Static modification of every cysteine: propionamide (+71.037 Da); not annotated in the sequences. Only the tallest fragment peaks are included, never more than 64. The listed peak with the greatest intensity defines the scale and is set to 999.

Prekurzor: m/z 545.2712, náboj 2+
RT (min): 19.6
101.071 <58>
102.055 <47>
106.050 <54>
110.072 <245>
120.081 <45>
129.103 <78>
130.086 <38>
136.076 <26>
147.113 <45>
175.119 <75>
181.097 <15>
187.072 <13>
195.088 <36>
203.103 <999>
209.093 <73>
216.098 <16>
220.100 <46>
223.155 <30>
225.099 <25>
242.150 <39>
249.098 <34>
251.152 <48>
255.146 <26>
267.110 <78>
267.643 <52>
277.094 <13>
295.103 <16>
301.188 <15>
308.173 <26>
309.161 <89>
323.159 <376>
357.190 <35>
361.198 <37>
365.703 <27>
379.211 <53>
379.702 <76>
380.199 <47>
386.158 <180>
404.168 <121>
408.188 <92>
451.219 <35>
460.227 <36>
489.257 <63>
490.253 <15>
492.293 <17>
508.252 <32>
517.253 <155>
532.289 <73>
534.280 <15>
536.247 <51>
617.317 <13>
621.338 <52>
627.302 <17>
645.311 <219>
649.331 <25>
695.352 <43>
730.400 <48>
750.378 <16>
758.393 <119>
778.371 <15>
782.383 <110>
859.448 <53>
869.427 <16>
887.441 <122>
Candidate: HEHIQLEPS (prob. 0.50); alternatively HEHLQLEPS (prob. 0.50)
Assigned peaks (first sequence): 101.071 [immonium Q] | 102.055 [immonium E] | 106.050 [y1] | 110.072 [immonium H] | 203.103 [y2] | 223.155 [internal-HI-CO] | 242.150 [internal-IQ] | 249.098 [b2-H2O] | 251.152 [internal-HI] | 267.110 [b2] | 323.159 [b5^2+] | 379.211 [internal-HIQ] | 379.702 [b6^2+] | 386.158 [b3-H2O] | 404.168 [b3] | 489.257 [a4] | 492.293 [internal-HIQL] | 508.252 [internal-EHIQ] | 517.253 [b4] | 617.317 [a5] | 627.302 [b5-H2O] | 645.311 [b5] | 730.400 [a6] | 758.393 [b6] | 859.448 [a7] | 869.427 [b7-H2O] | 887.441 [b7]

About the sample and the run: Digest: trypsin. Run on Q Exactive.